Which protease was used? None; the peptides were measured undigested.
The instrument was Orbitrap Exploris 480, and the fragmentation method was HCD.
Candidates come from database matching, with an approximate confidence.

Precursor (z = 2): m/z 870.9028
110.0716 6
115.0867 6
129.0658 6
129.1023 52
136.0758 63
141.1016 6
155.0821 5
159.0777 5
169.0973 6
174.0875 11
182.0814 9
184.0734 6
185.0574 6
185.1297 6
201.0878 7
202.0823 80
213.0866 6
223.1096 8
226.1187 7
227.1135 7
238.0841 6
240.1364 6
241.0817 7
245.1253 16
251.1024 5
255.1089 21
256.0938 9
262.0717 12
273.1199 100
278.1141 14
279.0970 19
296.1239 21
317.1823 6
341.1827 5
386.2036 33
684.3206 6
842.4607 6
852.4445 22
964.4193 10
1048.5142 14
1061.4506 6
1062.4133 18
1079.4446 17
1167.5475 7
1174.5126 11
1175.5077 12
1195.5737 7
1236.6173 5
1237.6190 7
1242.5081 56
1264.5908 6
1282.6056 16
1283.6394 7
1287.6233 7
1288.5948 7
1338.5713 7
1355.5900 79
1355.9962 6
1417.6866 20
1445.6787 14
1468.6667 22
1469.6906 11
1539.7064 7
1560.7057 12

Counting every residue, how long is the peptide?
Its length is 14 residues.

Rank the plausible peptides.
NSAIIYDRDFSYNY
Probability correct: 99%
Not ruled out: none

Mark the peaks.
  182.0814 y1
  296.1239 y2
  964.4193 y7
  1079.4446 y8
  1242.5081 y9
  1355.5900 y10
  1468.6667 y11
  1539.7064 y12
  202.0823 b2
  273.1199 b3
  386.2036 b4
  1048.5142 b9
  1195.5737 b10
  1282.6056 b11
  1445.6787 b12
  278.1141 y2-H2O
  279.0970 y2-NH3
  1062.4133 y8-NH3
  1338.5713 y10-NH3
  184.0734 b2-H2O
  185.0574 b2-NH3
  255.1089 b3-H2O
  256.0938 b3-NH3
  1264.5908 b11-H2O
  174.0875 a2
  245.1253 a3
  159.0777 int SA
  185.1297 int AI
  223.1096 int SY-CO
  251.1024 int SY
  136.0758 immonium Y

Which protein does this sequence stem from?
Ribonucleoside-diphosphate reductase large subunit (RRM1, P23921), residues 132 to 145.